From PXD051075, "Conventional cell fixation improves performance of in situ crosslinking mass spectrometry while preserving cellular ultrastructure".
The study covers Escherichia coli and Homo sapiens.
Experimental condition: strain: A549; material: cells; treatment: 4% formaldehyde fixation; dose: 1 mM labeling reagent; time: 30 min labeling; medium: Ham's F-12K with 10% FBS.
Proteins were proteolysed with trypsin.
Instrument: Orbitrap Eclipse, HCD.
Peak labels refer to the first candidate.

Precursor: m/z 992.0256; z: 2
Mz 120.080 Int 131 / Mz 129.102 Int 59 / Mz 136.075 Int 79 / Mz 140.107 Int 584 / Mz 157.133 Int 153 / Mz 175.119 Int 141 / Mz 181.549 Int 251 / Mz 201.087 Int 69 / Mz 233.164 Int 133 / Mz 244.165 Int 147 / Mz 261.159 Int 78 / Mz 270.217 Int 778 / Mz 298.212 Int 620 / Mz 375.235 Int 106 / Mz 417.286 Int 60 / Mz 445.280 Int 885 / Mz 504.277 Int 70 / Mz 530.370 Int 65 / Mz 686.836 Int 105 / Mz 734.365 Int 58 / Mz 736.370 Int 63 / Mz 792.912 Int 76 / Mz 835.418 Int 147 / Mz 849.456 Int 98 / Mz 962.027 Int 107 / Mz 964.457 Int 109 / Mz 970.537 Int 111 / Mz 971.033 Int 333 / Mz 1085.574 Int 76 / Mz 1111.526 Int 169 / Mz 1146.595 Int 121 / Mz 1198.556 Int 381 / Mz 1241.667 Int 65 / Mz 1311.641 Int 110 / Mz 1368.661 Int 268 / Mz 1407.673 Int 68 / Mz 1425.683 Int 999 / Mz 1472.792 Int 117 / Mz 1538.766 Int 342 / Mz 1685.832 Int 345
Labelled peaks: y1 at 175.119, y3 at 375.235, y4 at 504.277, y6 at 734.365, y7 at 835.418, y8 at 964.457, y9 at 1111.526, y10 at 1198.556, y11 at 1311.641, y12 at 1368.661, y13 at 1425.683, y14 at 1538.766, y15 at 1685.832, b2 at 298.212, b3 at 445.280, y13-H2O at 1407.673, a1 at 157.133, a2 at 270.217, a3 at 417.286, int. LF-CO at 233.164, int. LF at 261.159, imm. F at 120.080
Best candidate: K(+56.03)LFIGGLSFETTEESLR
Confidence: 0.90
Formula: C90H143N21O29; Calculated mass: 1982.0361 Da; Explained intensity: 71%; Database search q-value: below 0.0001; Protein: Heterogeneous nuclear ribonucleoproteins A2/B1 (HNRNPA2B1, P22626); Measured neutral mass: 1982.037 Da; Order taken from the database: K1-L2, T12-E13, S15-L16